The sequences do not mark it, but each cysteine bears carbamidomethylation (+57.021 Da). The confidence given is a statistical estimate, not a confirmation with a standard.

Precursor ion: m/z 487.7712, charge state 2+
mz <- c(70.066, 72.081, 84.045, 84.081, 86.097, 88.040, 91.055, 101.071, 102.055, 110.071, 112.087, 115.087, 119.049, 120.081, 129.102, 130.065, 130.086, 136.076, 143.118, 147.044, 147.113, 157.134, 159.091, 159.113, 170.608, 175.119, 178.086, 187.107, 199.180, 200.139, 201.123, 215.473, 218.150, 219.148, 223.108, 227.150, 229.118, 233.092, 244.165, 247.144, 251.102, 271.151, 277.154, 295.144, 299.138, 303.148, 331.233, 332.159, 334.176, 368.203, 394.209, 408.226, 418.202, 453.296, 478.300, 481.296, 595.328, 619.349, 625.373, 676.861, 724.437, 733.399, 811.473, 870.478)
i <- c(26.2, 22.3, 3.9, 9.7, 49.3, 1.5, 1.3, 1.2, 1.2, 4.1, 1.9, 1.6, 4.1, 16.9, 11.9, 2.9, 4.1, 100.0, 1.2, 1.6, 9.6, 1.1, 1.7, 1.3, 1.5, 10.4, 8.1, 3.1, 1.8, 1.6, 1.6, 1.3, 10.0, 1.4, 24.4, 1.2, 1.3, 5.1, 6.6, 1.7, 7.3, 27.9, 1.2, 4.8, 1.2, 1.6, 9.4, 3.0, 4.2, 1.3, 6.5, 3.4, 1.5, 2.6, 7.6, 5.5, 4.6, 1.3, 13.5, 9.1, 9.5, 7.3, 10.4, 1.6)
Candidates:
#1 YSVFFLAK, probability 0.99
Modifications: none
Molecular formula: C50H71N9O11
Precursor error: +0.6 ppm
Intensity explained: 70%
Backbone bonds with an ion: 7 of 7
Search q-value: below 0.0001
From protein: Dynein intermediate chain 3, ciliary (A0A7M7PUV0)
Protein positions: 419-426
Organism: Nasonia vitripennis
Precursor neutral mass: 973.528 Da
Ions assigned:
- 72.081: imm(V)
- 84.081: imm(K-NH3)
- 86.097: imm(L/I)
- 120.081: imm(F)
- 129.102: y1-H2O
- 130.086: y1-NH3
- 136.076: imm(Y)
- 147.113: y1
- 159.113: internal SV-CO
- 187.107: internal SV
- 200.139: y2-H2O
- 201.123: y2-NH3
- 218.150: y2
- 219.148: internal VF-CO
- 223.108: a2
- 233.092: b2-H2O
- 247.144: internal VF
- 251.102: b2
- 295.144: internal FF
- 331.233: y3
- 332.159: b3-H2O
- 334.176: internal SVF
- 394.209: internal VFF
- 408.226: internal FFL
- 478.300: y4
- 625.373: y5
- 724.437: y6
- 811.473: y7

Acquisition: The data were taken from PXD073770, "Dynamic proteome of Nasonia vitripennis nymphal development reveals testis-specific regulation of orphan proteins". The specimen is from Nasonia vitripennis. The protease used was trypsin. Instrument of acquisition: Q Exactive HF.